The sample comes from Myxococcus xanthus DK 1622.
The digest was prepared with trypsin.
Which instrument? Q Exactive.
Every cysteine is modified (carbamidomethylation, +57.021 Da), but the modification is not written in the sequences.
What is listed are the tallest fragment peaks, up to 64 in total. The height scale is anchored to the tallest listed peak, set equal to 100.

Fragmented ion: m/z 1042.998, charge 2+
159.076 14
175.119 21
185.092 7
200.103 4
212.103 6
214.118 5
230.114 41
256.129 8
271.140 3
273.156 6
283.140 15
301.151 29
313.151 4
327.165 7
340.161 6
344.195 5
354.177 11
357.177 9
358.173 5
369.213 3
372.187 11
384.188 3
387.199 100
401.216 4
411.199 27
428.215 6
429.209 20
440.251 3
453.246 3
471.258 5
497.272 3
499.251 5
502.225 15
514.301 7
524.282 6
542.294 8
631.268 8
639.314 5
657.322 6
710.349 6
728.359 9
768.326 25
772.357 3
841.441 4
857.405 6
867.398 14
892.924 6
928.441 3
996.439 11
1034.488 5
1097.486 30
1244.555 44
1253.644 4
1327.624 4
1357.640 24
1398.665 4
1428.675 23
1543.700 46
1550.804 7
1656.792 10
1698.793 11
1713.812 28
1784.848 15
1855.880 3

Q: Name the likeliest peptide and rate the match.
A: SAAAAGIDALFTEVHEDPDR [near certain]

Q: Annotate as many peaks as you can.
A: 159.08 (b2), 175.12 (y1), 200.10 (internal AAG), 212.10 (b3-H2O), 214.12 (internal AAA), 230.11 (b3), 271.14 (internal AAAG), 273.16 (a4), 283.14 (b4-H2O), 301.15 (b4), 344.20 (a5), 354.18 (b5-H2O), 357.18 (internal AGID), 372.19 (b5), 387.20 (y3), 401.22 (a6), 411.20 (b6-H2O), 429.21 (b6), 502.23 (y4), 514.30 (a7), 524.28 (b7-H2O), 542.29 (b7), 631.27 (y5), 639.31 (b8-H2O), 657.32 (b8), 710.35 (b9-H2O), 728.36 (b9), 768.33 (y6), 772.36 (y13++), 841.44 (b10), 857.41 (y15++), 867.40 (y7), 892.92 (y16++), 928.44 (y17++), 996.44 (y8), 1034.49 (p-NH3++), 1097.49 (y9), 1244.56 (y10), 1357.64 (y11), 1428.68 (y12), 1543.70 (y13), 1656.79 (y14), 1698.79 (b17), 1713.81 (y15), 1784.85 (y16), 1855.88 (y17)

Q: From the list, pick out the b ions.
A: b2, b3, b4, b5, b6, b7, b8, b9, b10 and b17.